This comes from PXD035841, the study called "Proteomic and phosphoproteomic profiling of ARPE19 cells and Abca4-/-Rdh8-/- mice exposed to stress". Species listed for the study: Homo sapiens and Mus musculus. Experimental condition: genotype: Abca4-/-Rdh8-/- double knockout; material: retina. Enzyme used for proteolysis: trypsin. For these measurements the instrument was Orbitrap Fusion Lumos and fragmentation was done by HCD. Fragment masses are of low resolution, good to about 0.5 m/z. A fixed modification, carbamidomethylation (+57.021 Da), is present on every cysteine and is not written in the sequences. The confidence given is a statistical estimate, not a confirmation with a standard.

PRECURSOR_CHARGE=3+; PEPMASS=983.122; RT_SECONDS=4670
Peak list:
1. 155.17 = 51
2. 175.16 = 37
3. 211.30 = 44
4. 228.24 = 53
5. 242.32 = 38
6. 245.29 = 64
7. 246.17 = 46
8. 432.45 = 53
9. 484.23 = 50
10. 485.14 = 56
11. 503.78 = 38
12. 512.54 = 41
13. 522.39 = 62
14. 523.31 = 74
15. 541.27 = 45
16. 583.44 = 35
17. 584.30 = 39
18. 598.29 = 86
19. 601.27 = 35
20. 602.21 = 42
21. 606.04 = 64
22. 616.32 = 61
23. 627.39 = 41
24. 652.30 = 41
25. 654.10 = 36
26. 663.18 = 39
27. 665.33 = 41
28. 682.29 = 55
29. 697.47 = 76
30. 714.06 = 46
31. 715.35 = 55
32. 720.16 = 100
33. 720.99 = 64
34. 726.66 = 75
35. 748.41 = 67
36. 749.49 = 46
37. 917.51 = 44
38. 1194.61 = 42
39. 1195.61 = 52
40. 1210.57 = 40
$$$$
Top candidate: ARPPGQEMVDELQGPFSYDFSYWAR as its M+1 isotope
Confidence in the match: 85%
Calculated monoisotopic mass: 2945.3443 Da
Explained intensity: 26%
Backbone bonds with an ion: 8 of 24
From protein: BOS complex subunit NOMO1 (Nomo1, Q6GQT9)
Position in protein: 726-750
Taxon: Mus musculus
Observed mass: 2946.344 Da (M+1 peak)
Order not shown by the fragments: A1-R2, P3-D10, L12-Q13, G14-F16, S17-F20, S21-Y22, W23-A24
What each peak is: 175.16 y1 | 228.24 b2 | 432.45 y3 | 541.27 b10(2+) | 606.04 b11(2+) | 682.29 y5 | 726.66 b13(2+) | 748.41 y12(2+) | 1194.61 y9 | 1210.57 b11